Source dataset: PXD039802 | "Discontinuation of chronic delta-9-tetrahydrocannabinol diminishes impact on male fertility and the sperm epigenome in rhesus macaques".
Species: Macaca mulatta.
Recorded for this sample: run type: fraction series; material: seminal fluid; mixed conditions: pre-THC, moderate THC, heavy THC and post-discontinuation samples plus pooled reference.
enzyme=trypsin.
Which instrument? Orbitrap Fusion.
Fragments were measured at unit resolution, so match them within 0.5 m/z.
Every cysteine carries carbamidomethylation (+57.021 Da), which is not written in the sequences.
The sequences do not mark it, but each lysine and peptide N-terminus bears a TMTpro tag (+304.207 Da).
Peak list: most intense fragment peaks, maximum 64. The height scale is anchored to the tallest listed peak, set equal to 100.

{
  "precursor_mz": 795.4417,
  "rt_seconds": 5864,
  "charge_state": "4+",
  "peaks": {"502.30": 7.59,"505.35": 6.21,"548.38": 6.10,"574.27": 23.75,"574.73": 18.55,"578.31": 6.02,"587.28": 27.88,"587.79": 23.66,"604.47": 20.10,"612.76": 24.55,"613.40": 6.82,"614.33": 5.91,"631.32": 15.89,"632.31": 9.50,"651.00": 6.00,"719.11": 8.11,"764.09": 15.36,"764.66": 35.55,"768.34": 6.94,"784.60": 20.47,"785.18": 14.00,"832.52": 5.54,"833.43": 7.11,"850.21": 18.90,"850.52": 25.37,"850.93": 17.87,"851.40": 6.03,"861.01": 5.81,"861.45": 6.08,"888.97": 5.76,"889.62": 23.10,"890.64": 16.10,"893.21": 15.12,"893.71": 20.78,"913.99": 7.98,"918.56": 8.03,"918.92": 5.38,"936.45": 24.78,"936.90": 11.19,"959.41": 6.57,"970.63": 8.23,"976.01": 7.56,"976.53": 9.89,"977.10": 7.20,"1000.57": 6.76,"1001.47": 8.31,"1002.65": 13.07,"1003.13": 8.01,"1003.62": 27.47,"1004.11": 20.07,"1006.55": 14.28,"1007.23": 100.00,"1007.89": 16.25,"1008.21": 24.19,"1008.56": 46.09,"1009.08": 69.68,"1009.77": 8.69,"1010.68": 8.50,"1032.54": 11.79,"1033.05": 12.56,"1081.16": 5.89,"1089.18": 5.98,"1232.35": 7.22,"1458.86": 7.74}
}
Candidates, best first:
* TVVLGDLLIDDKDTIRGDEETPR | high
Modified residues: only the fixed ones
Error: -0.0 ppm
Intensity explained: 28%
Cleavages seen: 13 of 22
Precursor neutral mass: 3177.738 Da
Residues whose order the peaks leave open: T1-V2, L4-D6, K12-D13, T14-I15, R16-D18, T21-R23
Peak assignments: 502.30 y4, 505.35 b2, 574.73 y12+++, 604.47 b3, 612.76 y13+++, 613.40 y5-H2O, 631.32 y5, 850.52 b18+++, 861.01 y12++, 889.62 b6, 890.64 b6 isotope, 918.56 y13++, 936.45 b20+++, 959.41 y8, 976.01 y14++, 1002.65 b7, 1003.62 b13++, 1032.54 y15++, 1089.18 y16++, 1458.86 b11